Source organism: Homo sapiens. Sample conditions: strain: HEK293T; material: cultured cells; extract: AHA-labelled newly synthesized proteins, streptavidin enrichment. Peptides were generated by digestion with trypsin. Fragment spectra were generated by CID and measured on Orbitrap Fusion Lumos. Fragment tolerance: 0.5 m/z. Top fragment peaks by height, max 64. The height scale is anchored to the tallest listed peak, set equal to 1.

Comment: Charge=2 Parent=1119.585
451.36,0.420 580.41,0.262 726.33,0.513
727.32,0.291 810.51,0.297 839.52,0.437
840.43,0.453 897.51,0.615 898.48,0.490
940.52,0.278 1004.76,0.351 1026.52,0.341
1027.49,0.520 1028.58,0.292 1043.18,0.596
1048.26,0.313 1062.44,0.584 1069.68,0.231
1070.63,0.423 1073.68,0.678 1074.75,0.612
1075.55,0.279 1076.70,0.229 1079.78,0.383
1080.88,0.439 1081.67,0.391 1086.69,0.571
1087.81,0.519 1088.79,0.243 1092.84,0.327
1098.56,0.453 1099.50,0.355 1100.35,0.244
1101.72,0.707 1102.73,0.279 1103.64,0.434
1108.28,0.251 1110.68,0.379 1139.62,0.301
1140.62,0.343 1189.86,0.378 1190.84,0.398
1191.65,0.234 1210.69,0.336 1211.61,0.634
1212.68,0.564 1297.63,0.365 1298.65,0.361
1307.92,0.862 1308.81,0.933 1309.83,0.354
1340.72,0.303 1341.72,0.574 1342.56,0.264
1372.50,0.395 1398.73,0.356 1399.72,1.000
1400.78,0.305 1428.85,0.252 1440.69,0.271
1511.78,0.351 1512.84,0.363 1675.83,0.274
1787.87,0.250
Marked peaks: [(451.36, "y1 +K[TMTpro]"), (580.41, "y2 +E"), (810.51, "y4 +TE"), (897.51, "y5 +S"), (1026.52, "y6 +E"), (1139.62, "y7 +L"), (1210.69, "y8 +A"), (1297.63, "y9 +S"), (1398.73, "y10 +T"), (1511.78, "y11 +I"), (726.33, "b3 +[TMTpro]-EEY"), (839.52, "b4 +I"), (940.52, "b5 +T"), (1027.49, "b6 +S"), (1098.56, "b7 +A"), (1211.61, "b8 +L"), (1340.72, "b9 +E"), (727.32, "b3 M+1"), (1028.58, "b6 M+1"), (1099.50, "b7 M+1"), (1212.68, "b8 M+1"), (1298.65, "y9 M+1"), (1512.84, "y11 M+1")]
Rank 1: [TMTpro]-EEYITSALESTEEK[TMTpro] via the M+1 peak [0.90]
Chemical formula: C85[13C]14H159N17[15N]4O36 | Calculated monoisotopic mass: 2236.1608 Da | Matched intensity: 34% | Backbone bonds with an ion: 10 of 13